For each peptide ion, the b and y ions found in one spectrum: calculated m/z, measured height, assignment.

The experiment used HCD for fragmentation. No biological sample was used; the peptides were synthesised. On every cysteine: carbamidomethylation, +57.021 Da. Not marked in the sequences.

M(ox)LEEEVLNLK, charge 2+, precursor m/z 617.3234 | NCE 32
147.113=0.340 = y1; 260.197=0.160 = y2; 261.127=0.560 = b2; 374.240=0.320 = y3; 390.169=0.350 = b3; 487.324=0.380 = y4
519.212=0.070 = b4; 586.392=0.230 = y5; 648.255=0.080 = b5; 715.435=0.250 = y6; 844.477=0.610 = y7; 860.407=0.070 = b7
973.520=1.000 = y8; 1086.604=0.160 = y9

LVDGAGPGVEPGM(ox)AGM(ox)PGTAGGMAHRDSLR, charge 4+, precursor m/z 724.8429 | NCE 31
175.119=0.040 = y1; 213.160=0.040 = b2; 328.187=0.020 = b3; 375.235=0.080 = y3; 385.208=0.010 = b4; 456.245=0.020 = b5
475.905=0.100 = y14³⁺; 550.275=0.050 = y10²⁺; 585.793=0.050 = y11²⁺; 636.317=0.050 = y12²⁺; 664.828=0.090 = y13²⁺; 667.341=0.040 = b8
667.973=0.220 = y20³⁺; 713.354=1.000 = y14²⁺; 766.409=0.070 = b9; 786.872=0.050 = y15²⁺; 795.368=0.020 = y24³⁺; 814.375=0.020 = y25³⁺
815.383=0.140 = y16²⁺; 850.901=0.090 = y17²⁺; 895.452=0.090 = b10; 924.419=0.010 = y18²⁺; 952.930=0.030 = y19²⁺; 1001.456=0.100 = y20²⁺
1049.526=0.020 = b12; 1065.978=0.030 = y21²⁺

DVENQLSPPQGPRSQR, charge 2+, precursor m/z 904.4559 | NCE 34
175.119=0.177 = y1; 215.103=0.118 = b2; 344.145=0.059 = b3; 458.188=0.059 = b4; 511.778=0.353 = y9²⁺; 555.294=0.118 = y10²⁺
586.247=0.118 = b5; 611.836=0.059 = y11²⁺; 699.331=0.059 = b6; 732.887=0.412 = y13²⁺; 797.408=0.118 = y14²⁺; 846.942=1.000 = y15²⁺
1022.549=0.177 = y9; 1109.581=0.059 = y10

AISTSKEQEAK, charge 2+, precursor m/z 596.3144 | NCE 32
147.113=0.160 = y1; 185.128=0.250 = b2; 218.150=0.260 = y2; 460.738=0.120 = y8²⁺; 475.251=0.100 = y4; 504.254=0.510 = y9²⁺
560.796=0.130 = y10²⁺; 604.294=0.190 = y5; 732.389=0.100 = y6; 819.421=0.310 = y7; 920.468=0.240 = y8; 1007.500=1.000 = y9

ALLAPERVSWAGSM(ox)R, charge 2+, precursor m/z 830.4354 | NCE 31
175.119=0.660 = y1; 185.128=0.540 = b2; 298.213=1.000 = b3; 369.250=0.240 = b4; 466.208=0.040 = y4; 466.302=0.030 = b5
533.267=0.440 = y9²⁺; 537.245=0.060 = y5; 646.314=0.120 = y11²⁺; 681.833=0.080 = y12²⁺; 738.375=0.090 = y13²⁺; 751.446=0.110 = b7
810.356=0.160 = y7; 850.515=0.060 = b8; 909.425=0.060 = y8; 937.547=0.100 = b9; 1123.626=0.120 = b10; 1194.663=0.140 = b11
1251.684=0.110 = b12; 1338.716=0.120 = b13; 1485.752=0.120 = b14

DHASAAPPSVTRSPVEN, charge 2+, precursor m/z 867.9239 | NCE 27
253.093=0.340 = b2; 324.130=0.270 = b3; 411.162=0.140 = b4; 458.225=0.030 = y4; 482.199=0.280 = b5; 545.257=0.020 = y5
553.237=1.000 = b6; 591.809=0.100 = y11²⁺; 650.289=0.040 = b7; 701.358=0.020 = y6; 737.376=0.060 = b15²⁺; 801.897=0.130 = b16²⁺
802.405=0.110 = y7; 810.410=0.060 = y16²⁺; 933.442=0.010 = b10; 988.506=0.020 = y9; 1085.559=0.080 = y10; 1182.611=0.920 = y11
1190.591=0.010 = b12; 1253.648=0.140 = y12; 1277.623=0.020 = b13; 1324.686=0.060 = y13; 1411.718=0.070 = y14; 1482.755=0.040 = y15

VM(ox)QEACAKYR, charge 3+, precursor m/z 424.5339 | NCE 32
175.119=0.442 = y1; 233.642=0.038 = y3²⁺; 247.111=0.212 = b2; 269.161=0.077 = y4²⁺; 338.182=0.789 = y2; 349.176=0.404 = y5²⁺
375.170=0.038 = b3; 384.695=0.558 = y6²⁺; 449.216=0.250 = y7²⁺; 466.277=0.596 = y3; 513.245=0.154 = y8²⁺; 537.314=0.865 = y4
586.763=0.365 = y9²⁺; 697.345=0.692 = y5; 768.382=1.000 = y6; 897.425=0.635 = y7; 1025.483=0.058 = y8

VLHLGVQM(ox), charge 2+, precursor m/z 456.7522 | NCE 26
166.053=1.000 = y1; 213.160=0.040 = b2; 294.112=0.150 = y2; 350.219=0.200 = b3; 374.229=0.060 = b7²⁺; 450.202=0.010 = y4
463.303=0.130 = b4; 520.324=0.230 = b5; 563.286=0.030 = y5; 619.393=0.670 = b6; 700.345=0.070 = y6; 747.451=0.670 = b7
813.429=0.040 = y7

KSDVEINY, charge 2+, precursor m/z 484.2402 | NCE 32
182.081=0.770 = y1; 216.134=0.050 = b2; 280.140=0.010 = b5²⁺; 296.124=0.220 = y2; 331.161=0.150 = b3; 409.208=0.020 = y3
430.230=0.330 = b4; 559.272=1.000 = b5; 672.356=0.330 = b6; 752.346=0.010 = y6; 786.399=0.140 = b7

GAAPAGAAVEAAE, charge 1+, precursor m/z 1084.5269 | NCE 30
200.103=0.060 = b3; 290.135=0.060 = y3; 297.156=0.640 = b4; 368.193=1.000 = b5; 419.177=0.040 = y4; 425.214=0.410 = b6
496.251=0.750 = b7; 567.289=0.920 = b8; 666.357=0.570 = b9; 795.400=0.350 = b10; 866.437=0.260 = b11; 885.431=0.290 = y10
937.474=0.090 = b12

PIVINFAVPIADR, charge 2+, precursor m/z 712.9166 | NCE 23
175.119=0.080 = y1; 211.144=0.750 = b2; 290.146=0.030 = y2; 310.213=1.000 = b3; 361.183=0.060 = y3; 423.297=0.410 = b4
474.267=0.030 = y4; 501.772=0.010 = y9²⁺; 537.340=0.190 = b5; 571.320=0.870 = y5; 607.848=0.050 = y11²⁺; 664.390=0.020 = y12²⁺
670.388=0.270 = y6; 684.408=0.190 = b6; 741.425=0.470 = y7; 755.445=0.120 = b7; 854.513=0.180 = b8; 888.494=0.210 = y8
1002.537=0.400 = y9; 1115.621=0.280 = y10; 1214.689=0.220 = y11